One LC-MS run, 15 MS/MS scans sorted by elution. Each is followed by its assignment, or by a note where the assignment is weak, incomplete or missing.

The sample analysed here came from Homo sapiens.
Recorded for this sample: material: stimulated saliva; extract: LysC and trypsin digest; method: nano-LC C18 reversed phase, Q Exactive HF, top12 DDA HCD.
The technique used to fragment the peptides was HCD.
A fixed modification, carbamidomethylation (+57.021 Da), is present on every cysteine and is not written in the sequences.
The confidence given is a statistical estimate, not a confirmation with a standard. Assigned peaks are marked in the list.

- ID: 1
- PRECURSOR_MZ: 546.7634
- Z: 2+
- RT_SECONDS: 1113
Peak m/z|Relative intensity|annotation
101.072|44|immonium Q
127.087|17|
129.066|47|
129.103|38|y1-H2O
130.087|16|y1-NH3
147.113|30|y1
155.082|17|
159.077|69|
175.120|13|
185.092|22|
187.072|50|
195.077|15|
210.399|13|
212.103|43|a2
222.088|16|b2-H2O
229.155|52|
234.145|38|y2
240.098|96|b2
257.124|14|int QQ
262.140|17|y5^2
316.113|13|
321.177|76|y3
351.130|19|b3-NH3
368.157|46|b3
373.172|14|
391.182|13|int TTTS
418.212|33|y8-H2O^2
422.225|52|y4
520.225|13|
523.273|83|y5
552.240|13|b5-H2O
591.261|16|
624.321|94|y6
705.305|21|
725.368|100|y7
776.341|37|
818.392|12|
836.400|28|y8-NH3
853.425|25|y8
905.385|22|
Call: (pyro)-QQQTTTTSSK
Reliability: 99%
Chemical formula: C43H73N13O20 | Theoretical neutral mass: 1091.5095 Da | Backbone bonds with an ion: 8 of 9

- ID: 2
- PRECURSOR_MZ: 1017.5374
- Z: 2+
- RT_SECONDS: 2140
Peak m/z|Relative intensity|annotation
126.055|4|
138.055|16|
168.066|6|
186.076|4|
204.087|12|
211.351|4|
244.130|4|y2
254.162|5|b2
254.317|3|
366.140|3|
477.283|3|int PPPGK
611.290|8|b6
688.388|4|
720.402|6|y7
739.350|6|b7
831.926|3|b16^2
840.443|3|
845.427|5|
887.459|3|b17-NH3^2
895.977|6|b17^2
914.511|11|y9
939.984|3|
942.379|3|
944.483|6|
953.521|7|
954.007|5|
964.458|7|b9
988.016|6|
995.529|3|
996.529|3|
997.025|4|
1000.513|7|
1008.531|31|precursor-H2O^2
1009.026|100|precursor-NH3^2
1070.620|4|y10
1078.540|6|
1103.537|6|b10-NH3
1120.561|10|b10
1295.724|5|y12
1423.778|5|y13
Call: RPQGGN(deam)QPQRPPPPPGKPQ
Reliability: 60%
Could also be: RPQ(deam)GGNQPQRPPPPPGKPQ (35%)
The doubt is over which residue is modified.

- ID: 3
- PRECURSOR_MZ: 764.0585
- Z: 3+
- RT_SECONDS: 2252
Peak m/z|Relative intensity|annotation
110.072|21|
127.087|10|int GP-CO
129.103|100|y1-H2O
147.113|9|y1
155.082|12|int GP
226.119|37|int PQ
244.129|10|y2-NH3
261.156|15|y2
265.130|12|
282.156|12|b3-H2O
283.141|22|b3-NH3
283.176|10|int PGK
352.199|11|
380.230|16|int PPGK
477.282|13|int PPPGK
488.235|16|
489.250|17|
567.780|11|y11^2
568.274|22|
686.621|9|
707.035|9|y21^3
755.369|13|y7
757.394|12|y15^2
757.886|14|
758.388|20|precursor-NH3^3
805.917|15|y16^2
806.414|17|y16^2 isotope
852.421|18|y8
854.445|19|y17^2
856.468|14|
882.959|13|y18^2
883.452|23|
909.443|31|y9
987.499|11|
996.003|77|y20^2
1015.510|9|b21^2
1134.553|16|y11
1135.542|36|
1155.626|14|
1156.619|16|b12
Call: GNKPQ(deam)GPPPPGKPQGPPPQGDNK
Reliability: 80%
Could also be: GNKPQGPPPPGKPQ(deam)GPPPQGDNK (15%)
The doubt is over which residue is modified.

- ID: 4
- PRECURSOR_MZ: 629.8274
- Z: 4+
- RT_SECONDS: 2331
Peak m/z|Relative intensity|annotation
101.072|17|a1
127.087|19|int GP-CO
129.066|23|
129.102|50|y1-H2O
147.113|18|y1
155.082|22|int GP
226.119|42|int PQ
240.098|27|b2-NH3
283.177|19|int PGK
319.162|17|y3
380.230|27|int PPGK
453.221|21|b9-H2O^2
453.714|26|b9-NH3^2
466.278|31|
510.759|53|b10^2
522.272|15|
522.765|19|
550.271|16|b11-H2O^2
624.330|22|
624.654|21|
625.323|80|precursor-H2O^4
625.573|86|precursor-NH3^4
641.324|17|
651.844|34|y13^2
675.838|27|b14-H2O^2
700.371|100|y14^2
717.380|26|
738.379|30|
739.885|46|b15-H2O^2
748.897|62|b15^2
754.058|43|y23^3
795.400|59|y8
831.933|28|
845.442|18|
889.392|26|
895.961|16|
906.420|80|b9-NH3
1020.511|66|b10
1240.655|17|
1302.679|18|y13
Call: QQGGNRPQGPPPPGKPQGPPPQGDK
Reliability: 90%
Chemical formula: C108H170N36O34 | Theoretical neutral mass: 2515.2680 Da | Backbone bonds with an ion: 8 of 24

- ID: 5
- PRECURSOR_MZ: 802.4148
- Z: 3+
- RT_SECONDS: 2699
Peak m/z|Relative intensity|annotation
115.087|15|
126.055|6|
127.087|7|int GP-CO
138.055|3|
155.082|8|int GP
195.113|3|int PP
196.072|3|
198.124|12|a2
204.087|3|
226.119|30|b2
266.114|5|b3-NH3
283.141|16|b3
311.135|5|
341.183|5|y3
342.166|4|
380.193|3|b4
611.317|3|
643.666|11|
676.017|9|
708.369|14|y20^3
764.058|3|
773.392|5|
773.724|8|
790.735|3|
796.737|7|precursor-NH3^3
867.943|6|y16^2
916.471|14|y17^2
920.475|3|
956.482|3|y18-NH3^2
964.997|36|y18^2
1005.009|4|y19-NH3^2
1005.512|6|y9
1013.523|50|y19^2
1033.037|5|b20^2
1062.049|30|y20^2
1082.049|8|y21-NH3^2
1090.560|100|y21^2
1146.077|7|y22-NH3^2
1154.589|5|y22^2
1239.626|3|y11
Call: PQGPPPPPQGGRPHRPPQ(deam)GQPPQ
Reliability: 45%
Could also be: PQGPPPPPQGGRPHRPPQGQ(deam)PPQ (35%); PQGPPPPPQGGRPHRPPQGQPPQ(deam) (5%)
The doubt is over which residue is modified.

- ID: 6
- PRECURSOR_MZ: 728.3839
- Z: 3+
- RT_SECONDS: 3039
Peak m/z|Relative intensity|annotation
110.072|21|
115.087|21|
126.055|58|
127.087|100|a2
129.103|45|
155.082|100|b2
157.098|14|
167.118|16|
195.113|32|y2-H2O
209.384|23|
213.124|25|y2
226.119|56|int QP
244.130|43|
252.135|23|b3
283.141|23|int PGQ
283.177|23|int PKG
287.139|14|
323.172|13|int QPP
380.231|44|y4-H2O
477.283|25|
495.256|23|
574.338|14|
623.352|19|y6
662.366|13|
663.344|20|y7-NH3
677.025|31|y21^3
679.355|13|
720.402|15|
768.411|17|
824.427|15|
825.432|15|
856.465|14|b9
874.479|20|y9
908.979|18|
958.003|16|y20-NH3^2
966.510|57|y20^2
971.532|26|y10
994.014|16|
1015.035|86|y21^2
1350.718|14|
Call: GPPPPGQPKNGGQPPPGQPKGPP
Reliability: 90%
Chemical formula: C98H151N29O28 | Theoretical neutral mass: 2182.1283 Da | Backbone bonds with an ion: 7 of 22

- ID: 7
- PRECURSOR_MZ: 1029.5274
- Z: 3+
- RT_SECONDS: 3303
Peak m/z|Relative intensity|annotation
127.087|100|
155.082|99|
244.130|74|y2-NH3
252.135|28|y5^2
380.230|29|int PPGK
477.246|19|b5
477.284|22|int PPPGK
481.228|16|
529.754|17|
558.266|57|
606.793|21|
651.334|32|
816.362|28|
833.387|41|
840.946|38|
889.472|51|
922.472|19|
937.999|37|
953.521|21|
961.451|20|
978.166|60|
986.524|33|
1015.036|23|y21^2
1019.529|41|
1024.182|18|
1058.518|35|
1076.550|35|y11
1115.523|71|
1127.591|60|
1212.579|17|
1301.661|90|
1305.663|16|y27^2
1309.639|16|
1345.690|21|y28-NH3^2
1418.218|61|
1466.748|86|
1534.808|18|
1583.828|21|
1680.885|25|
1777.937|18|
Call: PQGPPPQGGNQPQGPPPPPGKPQGPPPQGGNK
Reliability: 60%

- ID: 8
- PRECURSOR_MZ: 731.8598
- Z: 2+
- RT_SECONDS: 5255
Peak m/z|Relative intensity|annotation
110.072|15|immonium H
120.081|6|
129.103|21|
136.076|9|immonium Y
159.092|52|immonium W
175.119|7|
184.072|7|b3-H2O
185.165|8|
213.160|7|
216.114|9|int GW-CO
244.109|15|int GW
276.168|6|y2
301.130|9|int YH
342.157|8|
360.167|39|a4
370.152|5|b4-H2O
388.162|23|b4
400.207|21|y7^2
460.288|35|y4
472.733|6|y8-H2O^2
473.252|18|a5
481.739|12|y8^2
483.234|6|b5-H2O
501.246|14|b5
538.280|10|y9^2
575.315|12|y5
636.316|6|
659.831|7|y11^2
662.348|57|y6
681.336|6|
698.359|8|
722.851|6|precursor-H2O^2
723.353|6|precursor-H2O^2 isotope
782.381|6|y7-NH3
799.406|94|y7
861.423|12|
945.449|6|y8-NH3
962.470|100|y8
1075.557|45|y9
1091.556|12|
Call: GSGWLYHSDAIRT
Reliability: 99%
Chemical formula: C65H95N19O20 | Theoretical neutral mass: 1461.7001 Da | Backbone bonds with an ion: 8 of 12

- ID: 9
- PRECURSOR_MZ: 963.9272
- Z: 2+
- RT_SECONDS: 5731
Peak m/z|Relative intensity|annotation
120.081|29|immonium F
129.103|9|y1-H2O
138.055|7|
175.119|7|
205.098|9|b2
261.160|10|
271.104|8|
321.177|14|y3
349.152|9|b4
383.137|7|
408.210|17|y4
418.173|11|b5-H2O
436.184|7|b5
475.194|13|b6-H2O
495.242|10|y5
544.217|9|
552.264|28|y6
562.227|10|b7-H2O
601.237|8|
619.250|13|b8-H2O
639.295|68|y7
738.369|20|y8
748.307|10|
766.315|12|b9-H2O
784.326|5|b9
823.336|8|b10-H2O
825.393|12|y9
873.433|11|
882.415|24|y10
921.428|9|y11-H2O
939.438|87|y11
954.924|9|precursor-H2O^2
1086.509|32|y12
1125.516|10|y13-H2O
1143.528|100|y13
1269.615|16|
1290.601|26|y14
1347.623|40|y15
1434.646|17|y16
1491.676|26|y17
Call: FGSGSGSGFGFGGSVSGSSSSK
Reliability: 99%
Chemical formula: C81H119N23O32 | Theoretical neutral mass: 1925.8391 Da | Backbone bonds with an ion: 17 of 21

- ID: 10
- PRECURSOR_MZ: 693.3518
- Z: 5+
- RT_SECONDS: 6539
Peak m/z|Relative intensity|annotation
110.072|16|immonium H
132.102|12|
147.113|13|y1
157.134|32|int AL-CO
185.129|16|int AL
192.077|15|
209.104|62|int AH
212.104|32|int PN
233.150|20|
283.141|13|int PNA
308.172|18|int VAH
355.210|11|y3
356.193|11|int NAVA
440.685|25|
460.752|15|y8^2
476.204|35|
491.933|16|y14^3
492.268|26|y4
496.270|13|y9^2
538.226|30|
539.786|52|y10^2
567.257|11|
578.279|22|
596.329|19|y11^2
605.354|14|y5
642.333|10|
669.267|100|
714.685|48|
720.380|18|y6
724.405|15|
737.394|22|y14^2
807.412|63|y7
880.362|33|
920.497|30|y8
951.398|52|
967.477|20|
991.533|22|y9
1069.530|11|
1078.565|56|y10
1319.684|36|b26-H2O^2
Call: HGKKVADALTNAVAHVDDM(ox)PNALSALSDLHAHK
Reliability: 90%
Chemical formula: C148H240N46O48S | Theoretical neutral mass: 3461.7474 Da | Backbone bonds with an ion: 11 of 32

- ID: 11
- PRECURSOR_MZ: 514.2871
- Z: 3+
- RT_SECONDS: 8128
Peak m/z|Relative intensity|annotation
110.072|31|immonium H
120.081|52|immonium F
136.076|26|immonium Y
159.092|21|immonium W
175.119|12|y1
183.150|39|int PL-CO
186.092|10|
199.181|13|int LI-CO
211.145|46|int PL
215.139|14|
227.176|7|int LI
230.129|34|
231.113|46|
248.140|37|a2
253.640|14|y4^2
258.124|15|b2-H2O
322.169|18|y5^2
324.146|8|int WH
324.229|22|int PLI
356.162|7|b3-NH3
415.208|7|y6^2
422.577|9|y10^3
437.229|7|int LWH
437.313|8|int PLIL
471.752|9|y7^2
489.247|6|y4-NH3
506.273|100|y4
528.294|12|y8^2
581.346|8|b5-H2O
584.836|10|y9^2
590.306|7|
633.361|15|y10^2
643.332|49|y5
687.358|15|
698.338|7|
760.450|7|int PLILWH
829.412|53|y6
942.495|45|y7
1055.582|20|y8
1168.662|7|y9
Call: QFPLILWHPYAR
Reliability: 99%
Chemical formula: C77H109N19O15 | Theoretical neutral mass: 1539.8351 Da | Backbone bonds with an ion: 8 of 11

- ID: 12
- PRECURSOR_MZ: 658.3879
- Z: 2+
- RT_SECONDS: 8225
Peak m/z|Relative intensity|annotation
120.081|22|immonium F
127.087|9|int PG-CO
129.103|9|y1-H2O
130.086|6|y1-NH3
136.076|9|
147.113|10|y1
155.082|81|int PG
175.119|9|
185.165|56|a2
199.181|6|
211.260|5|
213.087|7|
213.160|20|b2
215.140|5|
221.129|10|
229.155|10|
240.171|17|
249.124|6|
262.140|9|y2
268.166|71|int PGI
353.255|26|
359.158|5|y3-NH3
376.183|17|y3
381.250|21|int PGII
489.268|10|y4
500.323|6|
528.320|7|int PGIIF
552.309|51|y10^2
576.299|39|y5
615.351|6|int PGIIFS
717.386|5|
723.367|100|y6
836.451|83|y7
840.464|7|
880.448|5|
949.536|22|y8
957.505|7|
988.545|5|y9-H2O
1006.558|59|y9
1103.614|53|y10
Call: LVPGIIFSLNDK
Reliability: 99%
Chemical formula: C62H102N14O17 | Theoretical neutral mass: 1314.7547 Da | Backbone bonds with an ion: 10 of 11

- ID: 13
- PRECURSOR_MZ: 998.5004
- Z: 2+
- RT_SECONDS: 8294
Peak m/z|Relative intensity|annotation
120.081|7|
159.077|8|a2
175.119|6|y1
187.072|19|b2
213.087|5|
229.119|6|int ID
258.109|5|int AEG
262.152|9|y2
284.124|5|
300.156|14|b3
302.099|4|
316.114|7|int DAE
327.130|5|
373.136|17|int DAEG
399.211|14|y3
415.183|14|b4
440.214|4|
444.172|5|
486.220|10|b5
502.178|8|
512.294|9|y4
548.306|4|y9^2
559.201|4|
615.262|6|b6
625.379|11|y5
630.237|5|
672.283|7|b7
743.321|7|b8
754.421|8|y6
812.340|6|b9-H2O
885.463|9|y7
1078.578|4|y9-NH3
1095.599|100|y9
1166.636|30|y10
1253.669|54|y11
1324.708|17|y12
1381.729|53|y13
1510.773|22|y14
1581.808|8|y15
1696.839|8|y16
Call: DAIDAEGASAPLMELLHSR
Reliability: 99%
Chemical formula: C84H138N24O30S | Theoretical neutral mass: 1994.9731 Da | Backbone bonds with an ion: 16 of 18

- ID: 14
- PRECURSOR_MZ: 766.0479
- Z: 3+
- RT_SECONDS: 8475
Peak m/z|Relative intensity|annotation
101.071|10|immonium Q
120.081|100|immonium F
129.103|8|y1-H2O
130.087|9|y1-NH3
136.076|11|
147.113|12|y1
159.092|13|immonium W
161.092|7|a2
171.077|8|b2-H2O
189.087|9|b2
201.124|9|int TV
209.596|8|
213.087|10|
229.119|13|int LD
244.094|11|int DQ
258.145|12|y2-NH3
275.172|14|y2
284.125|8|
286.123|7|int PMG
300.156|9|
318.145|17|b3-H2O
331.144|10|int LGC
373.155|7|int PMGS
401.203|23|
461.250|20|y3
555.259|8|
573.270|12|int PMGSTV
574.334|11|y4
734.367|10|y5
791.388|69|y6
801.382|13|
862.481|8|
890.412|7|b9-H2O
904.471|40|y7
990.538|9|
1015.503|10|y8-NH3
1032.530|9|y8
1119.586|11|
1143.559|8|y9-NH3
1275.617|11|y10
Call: STFPMGSTVLDQQLGCLWQK
Reliability: 90%
Chemical formula: C101H158N26O31S2 | Theoretical neutral mass: 2295.1028 Da | Backbone bonds with an ion: 10 of 19

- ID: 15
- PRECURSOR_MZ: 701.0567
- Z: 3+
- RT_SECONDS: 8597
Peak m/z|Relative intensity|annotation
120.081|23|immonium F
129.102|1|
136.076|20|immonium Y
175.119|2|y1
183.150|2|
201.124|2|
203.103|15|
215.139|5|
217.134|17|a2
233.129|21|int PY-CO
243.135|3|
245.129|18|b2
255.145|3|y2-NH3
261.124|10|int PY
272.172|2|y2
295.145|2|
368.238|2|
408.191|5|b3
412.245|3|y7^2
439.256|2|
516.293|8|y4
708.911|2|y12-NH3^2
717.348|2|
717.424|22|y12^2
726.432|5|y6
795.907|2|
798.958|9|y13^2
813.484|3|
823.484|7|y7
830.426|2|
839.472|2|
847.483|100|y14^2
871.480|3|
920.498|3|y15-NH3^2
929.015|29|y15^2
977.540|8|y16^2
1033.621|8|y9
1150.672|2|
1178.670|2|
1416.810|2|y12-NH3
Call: FPYPYPFRPLPPIPFPR
Reliability: 99%
Chemical formula: C109H149N23O20 | Theoretical neutral mass: 2100.1349 Da | Backbone bonds with an ion: 11 of 16